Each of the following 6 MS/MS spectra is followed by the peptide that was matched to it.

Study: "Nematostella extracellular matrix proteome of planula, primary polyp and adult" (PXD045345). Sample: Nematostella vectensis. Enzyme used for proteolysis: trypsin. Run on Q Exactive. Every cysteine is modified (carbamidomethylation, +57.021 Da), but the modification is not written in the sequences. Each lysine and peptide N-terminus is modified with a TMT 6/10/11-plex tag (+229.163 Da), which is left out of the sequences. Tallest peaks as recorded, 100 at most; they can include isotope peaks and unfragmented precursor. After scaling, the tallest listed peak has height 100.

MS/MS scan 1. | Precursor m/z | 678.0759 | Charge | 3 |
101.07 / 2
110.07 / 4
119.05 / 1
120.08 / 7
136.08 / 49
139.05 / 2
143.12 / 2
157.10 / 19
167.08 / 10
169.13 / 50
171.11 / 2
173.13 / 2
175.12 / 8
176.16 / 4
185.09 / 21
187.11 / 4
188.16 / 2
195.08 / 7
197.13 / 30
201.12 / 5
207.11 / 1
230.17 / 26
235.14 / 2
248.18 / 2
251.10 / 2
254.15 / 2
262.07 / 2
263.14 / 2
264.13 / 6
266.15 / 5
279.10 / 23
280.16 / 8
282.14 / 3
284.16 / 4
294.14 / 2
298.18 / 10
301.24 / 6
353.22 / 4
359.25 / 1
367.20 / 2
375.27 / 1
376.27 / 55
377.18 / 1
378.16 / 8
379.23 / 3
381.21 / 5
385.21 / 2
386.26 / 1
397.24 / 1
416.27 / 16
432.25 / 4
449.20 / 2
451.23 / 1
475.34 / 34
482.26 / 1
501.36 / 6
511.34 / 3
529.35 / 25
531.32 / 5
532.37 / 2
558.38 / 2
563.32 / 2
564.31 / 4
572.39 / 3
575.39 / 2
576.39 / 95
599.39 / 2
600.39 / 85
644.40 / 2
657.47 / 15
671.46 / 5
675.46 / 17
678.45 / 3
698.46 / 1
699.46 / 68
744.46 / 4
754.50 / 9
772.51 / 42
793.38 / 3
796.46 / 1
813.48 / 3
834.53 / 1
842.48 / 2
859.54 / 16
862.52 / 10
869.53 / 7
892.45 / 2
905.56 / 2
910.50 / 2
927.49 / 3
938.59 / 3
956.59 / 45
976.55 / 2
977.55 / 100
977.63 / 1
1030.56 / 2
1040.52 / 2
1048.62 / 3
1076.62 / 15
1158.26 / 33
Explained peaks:
376.27  y(1) +K
475.34  y(2) +V
576.39  y(3) +T
675.46  y(4) +V
772.51  y(5) +P
859.54  y(6) +S
956.59  y(7) +P
416.27  b(2) +VS
529.35  b(3) +I
600.39  b(4) +A
699.46  b(5) +V
862.52  b(6) +Y
977.55  b(7) +D
1076.62  b(8) +V
359.25  y(1)-NH3
558.38  y(3)-H2O
754.50  y(5)-H2O
511.34  b(3)-H2O
301.24  a(1)
501.36  a(3)
572.39  a(4)
671.46  a(5)
834.53  a(6)
1048.62  a(8)
143.12  int(AV-CO)
157.10  int(PS-CO)
167.08  int(PS-H2O)
169.13  int(VP-CO)
171.11  int(AV)
173.13  int(SI-CO)
185.09  int(PS)
197.13  int(VP)
201.12  int(SI)
235.14  int(VY-CO)
251.10  int(YD-CO)
263.14  int(VY)
264.13  int(PSP-H2O)
266.15  int(VPS-H2O)
279.10  int(YD)
280.16  int(PVT-H2O)
282.14  int(PSP)
284.16  int(VPS)
298.18  int(PVT)
378.16  int(VYD)
381.21  int(VPSP)
385.21  int(SPVT)
397.24  int(PVTV)
449.20  int(AVYD)
482.26  int(PSPVT)
136.08  Imm-Y
230.17  tag ion
Peptide: VSIAVYDVPSPVTVK
Chance of being right: 99%

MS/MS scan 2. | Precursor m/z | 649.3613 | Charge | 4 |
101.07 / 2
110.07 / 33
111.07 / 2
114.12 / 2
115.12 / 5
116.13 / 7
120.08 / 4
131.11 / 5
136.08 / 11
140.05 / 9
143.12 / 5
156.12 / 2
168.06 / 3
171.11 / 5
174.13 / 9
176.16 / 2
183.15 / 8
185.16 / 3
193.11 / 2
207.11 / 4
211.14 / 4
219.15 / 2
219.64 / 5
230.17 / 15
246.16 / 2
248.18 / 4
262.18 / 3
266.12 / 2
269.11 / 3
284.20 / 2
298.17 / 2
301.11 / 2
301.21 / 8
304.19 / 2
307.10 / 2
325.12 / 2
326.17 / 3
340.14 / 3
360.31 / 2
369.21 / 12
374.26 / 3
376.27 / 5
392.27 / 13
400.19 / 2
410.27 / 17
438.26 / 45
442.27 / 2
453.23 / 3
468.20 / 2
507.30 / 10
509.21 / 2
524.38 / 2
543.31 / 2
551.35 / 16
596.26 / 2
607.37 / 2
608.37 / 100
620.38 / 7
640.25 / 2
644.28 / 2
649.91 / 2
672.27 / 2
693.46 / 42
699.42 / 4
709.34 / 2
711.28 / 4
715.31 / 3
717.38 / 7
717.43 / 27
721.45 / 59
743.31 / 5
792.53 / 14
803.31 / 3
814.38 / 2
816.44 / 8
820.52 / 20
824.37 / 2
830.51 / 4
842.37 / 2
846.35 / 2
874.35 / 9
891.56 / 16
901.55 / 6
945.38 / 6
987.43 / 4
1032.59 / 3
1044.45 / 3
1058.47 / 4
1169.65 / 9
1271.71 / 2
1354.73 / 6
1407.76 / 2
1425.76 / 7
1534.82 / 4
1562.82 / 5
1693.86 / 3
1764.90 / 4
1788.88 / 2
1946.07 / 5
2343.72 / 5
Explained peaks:
376.27  y(1) +K
717.43  y(4) +P[Oxidation]LD
830.51  y(5) +L
901.55  y(6) +A
1032.59  y(7) +M
301.21  b(1) +A
438.26  b(2) +H
219.64  b(2)++
551.35  b(3) +I
608.37  b(4) +G
721.45  b(5) +L
820.52  b(6) +V
891.56  b(7) +A
1169.65  b(9) +YD
1354.73  b(11) +QG
1425.76  b(12) +A
1562.82  b(13) +H
1693.86  b(14) +M
1764.90  b(15) +A
699.42  y(4)-H2O
442.27  y(6)-H2O++
1407.76  b(12)-H2O
410.27  a(2)
693.46  a(5)
792.53  a(6)
1534.82  a(13)
143.12  int(IG-CO)
171.11  int(IG)
266.12  int(GAH)
269.11  int(HM)
284.20  int(IGL)
298.17  int(ALP[Oxidation])
301.11  int(DQG)
340.14  int(AHM)
453.23  int(HMAL)
101.07  Imm-Q
110.07  Imm-H
136.08  Imm-Y
230.17  tag ion
111.07  Imm-H 13C
Peptide: AHIGLVAYDQGAHMALP[Oxidation]LDK
Chance of being right: 99%

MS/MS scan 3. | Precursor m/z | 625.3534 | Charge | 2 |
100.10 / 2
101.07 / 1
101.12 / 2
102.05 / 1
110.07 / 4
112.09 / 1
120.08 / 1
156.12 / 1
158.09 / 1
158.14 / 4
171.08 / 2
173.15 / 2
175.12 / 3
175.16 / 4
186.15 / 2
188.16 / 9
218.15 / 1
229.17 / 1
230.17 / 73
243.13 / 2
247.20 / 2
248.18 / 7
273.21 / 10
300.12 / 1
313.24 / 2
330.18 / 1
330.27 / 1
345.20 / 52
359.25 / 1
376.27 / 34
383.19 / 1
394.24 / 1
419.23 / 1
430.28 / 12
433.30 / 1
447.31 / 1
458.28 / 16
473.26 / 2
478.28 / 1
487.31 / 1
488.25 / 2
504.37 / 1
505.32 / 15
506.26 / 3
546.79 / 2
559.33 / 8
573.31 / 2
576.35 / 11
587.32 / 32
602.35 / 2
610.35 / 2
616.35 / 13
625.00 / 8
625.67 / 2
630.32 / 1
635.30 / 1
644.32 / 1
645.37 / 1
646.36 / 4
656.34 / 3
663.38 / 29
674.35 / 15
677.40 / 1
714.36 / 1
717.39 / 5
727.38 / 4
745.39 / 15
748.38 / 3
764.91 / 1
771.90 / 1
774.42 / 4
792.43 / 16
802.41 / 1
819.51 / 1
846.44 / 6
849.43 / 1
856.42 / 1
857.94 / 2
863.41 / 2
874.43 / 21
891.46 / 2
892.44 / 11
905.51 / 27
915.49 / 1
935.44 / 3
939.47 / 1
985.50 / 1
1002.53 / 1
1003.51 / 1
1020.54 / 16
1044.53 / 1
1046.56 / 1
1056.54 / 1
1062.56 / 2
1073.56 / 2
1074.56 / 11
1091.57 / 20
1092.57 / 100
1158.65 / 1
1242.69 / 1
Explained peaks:
376.27  y(1) +K
505.32  y(2) +E
576.35  y(3) +A
663.38  y(4) +S
792.43  y(5) +E
905.51  y(6) +L
345.20  b(1) +D
458.28  b(2) +L
587.32  b(3) +E
674.35  b(4) +S
745.39  b(5) +A
874.43  b(6) +E
359.25  y(1)-NH3
487.31  y(2)-H2O
645.37  y(4)-H2O
646.36  y(4)-NH3
774.42  y(5)-H2O
656.34  b(4)-H2O
727.38  b(5)-H2O
856.42  b(6)-H2O
430.28  a(2)
559.33  a(3)
717.39  a(5)
846.44  a(6)
616.35  prec-H2O++
243.13  int(LE)
102.05  Imm-E
230.17  tag ion
Peptide: DLESAEK
Chance of being right: 99%

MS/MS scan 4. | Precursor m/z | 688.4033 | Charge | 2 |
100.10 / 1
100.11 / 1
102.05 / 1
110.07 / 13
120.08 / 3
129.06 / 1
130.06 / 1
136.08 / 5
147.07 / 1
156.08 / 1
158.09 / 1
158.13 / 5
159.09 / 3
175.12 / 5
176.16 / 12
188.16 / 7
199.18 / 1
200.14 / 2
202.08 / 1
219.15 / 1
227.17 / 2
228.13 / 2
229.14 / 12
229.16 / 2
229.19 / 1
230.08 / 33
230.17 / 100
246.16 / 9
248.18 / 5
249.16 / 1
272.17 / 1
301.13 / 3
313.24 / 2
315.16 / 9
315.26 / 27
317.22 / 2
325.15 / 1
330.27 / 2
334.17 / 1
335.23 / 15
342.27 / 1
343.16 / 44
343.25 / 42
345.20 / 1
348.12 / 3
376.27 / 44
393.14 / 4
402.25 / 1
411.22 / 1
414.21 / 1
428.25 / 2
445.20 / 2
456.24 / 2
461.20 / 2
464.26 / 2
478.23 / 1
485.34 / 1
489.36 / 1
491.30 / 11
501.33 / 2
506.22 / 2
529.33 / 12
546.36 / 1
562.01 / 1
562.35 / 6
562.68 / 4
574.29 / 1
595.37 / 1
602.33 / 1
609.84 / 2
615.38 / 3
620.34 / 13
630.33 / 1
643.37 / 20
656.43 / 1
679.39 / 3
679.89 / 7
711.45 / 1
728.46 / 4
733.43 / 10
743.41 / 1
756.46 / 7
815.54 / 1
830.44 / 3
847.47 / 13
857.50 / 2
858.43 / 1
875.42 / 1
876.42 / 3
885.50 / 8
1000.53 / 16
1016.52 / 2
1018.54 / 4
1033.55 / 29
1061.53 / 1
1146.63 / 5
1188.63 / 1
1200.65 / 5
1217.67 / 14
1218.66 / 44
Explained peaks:
376.27  y(1) +K
491.30  y(2) +D
620.34  y(3) +E
733.43  y(4) +I
847.47  y(5) +N
1033.55  y(6) +W
343.25  b(1) +I
529.33  b(2) +W
643.37  b(3) +N
756.46  b(4) +I
885.50  b(5) +E
1000.53  b(6) +D
602.33  y(3)-H2O
830.44  y(5)-NH3
1016.52  y(6)-NH3
315.26  a(1)
501.33  a(2)
615.38  a(3)
728.46  a(4)
857.50  a(5)
679.39  prec-H2O++
679.89  prec-NH3++
414.21  int(WNI)
102.05  Imm-E
159.09  Imm-W
230.17  tag ion
Peptide: IWNIEDK
Chance of being right: 99%

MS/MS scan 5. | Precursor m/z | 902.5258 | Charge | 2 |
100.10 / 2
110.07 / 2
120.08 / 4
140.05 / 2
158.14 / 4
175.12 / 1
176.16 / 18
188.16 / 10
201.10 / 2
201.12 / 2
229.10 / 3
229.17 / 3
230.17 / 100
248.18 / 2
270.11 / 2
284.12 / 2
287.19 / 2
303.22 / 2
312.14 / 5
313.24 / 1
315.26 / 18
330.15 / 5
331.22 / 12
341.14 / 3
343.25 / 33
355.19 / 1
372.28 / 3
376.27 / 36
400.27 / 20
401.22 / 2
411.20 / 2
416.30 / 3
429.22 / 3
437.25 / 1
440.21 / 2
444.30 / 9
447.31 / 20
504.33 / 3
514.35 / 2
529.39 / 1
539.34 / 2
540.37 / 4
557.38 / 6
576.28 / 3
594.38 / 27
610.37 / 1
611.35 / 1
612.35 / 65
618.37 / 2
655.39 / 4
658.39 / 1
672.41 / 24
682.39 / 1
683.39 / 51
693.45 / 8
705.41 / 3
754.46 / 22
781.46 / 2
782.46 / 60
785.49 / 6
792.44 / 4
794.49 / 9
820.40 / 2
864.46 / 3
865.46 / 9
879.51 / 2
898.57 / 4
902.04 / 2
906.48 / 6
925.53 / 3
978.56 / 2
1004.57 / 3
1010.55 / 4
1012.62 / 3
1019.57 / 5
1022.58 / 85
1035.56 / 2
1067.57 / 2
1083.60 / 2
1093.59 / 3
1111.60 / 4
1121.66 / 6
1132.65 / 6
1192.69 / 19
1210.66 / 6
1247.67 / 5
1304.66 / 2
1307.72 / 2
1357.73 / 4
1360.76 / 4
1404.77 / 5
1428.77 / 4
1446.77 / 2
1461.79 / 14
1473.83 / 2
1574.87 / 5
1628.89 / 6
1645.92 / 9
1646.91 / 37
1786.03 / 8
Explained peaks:
376.27  y(1) +K
447.31  y(2) +A
594.38  y(3) +F
693.45  y(4) +V
794.49  y(5) +T
925.53  y(6) +M
1022.58  y(7) +P
1121.66  y(8) +V
1192.69  y(9) +A
1307.72  y(10) +D
1404.77  y(11) +P
1461.79  y(12) +G
343.25  b(1) +L
400.27  b(2) +G
612.35  b(4) +PD
683.39  b(5) +A
782.46  b(6) +V
879.51  b(7) +P
1010.55  b(8) +M
1111.60  b(9) +T
1210.66  b(10) +V
1357.73  b(11) +F
1428.77  b(12) +A
1004.57  y(7)-H2O
1093.59  b(9)-H2O
315.26  a(1)
372.28  a(2)
655.39  a(5)
754.46  a(6)
1083.60  a(9)
201.10  int(PM-CO)
201.12  int(TV)
229.10  int(PM)
270.11  int(GPD)
284.12  int(PDA)
312.14  int(PMT-H2O)
330.15  int(PMT)
341.14  int(GPDA)
429.22  int(VPMT)
576.28  int(PMTVF)
120.08  Imm-F
230.17  tag ion
Peptide: LGPDAVPMTVFAK
Chance of being right: 99%

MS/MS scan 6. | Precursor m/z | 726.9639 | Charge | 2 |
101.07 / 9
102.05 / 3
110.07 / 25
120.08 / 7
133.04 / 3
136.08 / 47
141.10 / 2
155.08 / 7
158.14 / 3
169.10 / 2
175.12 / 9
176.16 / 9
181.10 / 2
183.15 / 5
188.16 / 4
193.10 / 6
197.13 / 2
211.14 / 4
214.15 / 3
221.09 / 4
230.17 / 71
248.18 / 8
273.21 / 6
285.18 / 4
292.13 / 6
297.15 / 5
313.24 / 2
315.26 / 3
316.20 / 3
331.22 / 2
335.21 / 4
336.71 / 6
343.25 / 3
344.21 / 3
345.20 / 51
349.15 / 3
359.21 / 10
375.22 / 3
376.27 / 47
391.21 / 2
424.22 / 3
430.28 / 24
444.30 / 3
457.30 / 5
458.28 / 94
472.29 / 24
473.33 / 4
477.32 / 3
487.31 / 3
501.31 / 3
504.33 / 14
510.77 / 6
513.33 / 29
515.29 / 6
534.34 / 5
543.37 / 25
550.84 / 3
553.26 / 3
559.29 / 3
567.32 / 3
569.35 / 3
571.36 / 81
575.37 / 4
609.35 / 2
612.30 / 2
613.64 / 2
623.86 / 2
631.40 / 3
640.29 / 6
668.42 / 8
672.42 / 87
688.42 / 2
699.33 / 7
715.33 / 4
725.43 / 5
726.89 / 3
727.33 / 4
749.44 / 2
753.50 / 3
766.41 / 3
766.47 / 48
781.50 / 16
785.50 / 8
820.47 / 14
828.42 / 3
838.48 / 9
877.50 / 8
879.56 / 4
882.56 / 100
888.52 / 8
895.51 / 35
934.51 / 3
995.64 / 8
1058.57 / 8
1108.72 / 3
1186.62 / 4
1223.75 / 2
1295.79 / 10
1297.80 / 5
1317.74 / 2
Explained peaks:
376.27  y(1) +K
504.33  y(2) +Q
575.37  y(3) +A
672.42  y(4) +P
336.71  y(4)++
785.50  y(5) +L
882.56  y(6) +P
995.64  y(7) +I
1108.72  y(8) +L
345.20  b(1) +D
458.28  b(2) +L
571.36  b(3) +I
668.42  b(4) +P
781.50  b(5) +L
487.31  y(2)-NH3
430.28  a(2)
543.37  a(3)
753.50  a(5)
141.10  int(PA-CO)
169.10  int(PA)
183.15  int(IP-CO)
211.14  int(IP)
297.15  int(PAQ)
101.07  Imm-Q
230.17  tag ion
Peptide: DLIPLPAQK
Chance of being right: 99%